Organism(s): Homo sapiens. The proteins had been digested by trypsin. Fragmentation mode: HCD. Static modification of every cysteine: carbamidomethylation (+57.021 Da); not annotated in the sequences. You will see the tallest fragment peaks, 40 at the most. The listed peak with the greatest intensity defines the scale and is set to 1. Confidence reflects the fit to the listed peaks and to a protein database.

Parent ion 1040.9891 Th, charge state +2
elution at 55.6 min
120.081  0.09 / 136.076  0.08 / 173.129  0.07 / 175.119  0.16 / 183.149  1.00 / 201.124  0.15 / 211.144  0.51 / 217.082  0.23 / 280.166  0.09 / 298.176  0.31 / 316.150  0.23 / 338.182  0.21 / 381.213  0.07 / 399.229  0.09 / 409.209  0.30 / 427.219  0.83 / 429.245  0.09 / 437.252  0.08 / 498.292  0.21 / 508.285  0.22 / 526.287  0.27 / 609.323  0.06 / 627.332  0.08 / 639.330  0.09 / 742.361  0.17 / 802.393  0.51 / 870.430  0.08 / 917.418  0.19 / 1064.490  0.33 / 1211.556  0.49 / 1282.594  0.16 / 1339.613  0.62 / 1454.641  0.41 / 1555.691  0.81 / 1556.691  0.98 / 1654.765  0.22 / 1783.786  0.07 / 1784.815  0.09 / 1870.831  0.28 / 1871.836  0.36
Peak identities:
183.15 → a2
1556.69 → y13 13C
427.22 → b4
1555.69 → y13
1339.61 → y11
211.14 → b2
802.39 → y6
1211.56 → y9
1454.64 → y12
1871.84 → y16 13C
1064.49 → y8
298.18 → b3
409.21 → b4-H2O
1870.83 → y16
526.29 → b5
217.08 → internal SE
316.15 → internal SEV
1654.77 → y14
508.29 → y4
338.18 → y2
498.29 → a5
917.42 → y7
742.36 → b7
1282.59 → y10
175.12 → y1
201.12 → internal IS
120.08 → imm. F
280.17 → b3-H2O
639.33 → y5
437.25 → y3
136.08 → imm. Y
627.33 → b6
1783.79 → y15
173.13 → internal IS-CO
609.32 → b6-H2O
Leading candidate: PISEVTDGAFFDYMAVYR (0.99)
Mods: none
Calculated mass: 2079.9612 Da
Precursor error: +1.2 ppm
Backbone bonds with an ion: 16 of 17
From protein: F-box only protein 4 (FBXO4, Q9UKT5)
Position in protein: 127-144
Taxon: Homo sapiens
Precursor neutral mass: 2079.964 Da